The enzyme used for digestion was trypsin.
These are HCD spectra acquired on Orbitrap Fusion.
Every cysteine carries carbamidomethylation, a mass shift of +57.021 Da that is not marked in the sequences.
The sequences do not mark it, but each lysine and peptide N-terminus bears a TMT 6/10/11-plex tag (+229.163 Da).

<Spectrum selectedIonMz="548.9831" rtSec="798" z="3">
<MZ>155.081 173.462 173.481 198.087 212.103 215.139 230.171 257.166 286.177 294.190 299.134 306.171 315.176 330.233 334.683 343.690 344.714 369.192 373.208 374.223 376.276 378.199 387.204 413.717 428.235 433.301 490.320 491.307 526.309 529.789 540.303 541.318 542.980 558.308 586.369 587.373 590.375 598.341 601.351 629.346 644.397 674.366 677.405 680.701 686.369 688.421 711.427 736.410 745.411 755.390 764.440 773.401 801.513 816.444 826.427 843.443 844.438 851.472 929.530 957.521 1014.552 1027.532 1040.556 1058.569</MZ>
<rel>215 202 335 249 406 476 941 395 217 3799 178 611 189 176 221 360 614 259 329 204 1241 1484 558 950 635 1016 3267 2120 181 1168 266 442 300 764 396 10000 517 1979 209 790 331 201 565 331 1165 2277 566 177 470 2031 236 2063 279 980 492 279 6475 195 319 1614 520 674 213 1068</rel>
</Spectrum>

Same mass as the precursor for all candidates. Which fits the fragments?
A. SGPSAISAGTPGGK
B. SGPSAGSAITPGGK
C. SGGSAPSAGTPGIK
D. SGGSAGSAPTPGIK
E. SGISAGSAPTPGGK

B = SGPSAGSAITPGGK. Ion types: b and y; matched: 12 for A, 15 for B, 6 for C, 2 for D and 10 for E.

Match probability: 99%
What each peak is:
587.373	y4
844.438	b8
294.190	y4^2
490.320	y3
688.421	y5
773.401	b7
755.390	b7-H2O
957.521	b9
376.276	y1
686.369	b6
1058.569	b10
433.301	y2
816.444	a8
230.171	whole tag
629.346	b5
558.308	b4
344.714	y5^2
826.427	b8-H2O
215.139	internal IT
212.103	internal PGG
373.208	internal SAIT
929.530	a9
542.980	precursor-H2O^3
540.303	b4-H2O
286.177	internal AIT
155.081	internal GP
1040.556	b10-H2O
601.351	a5
374.223	b2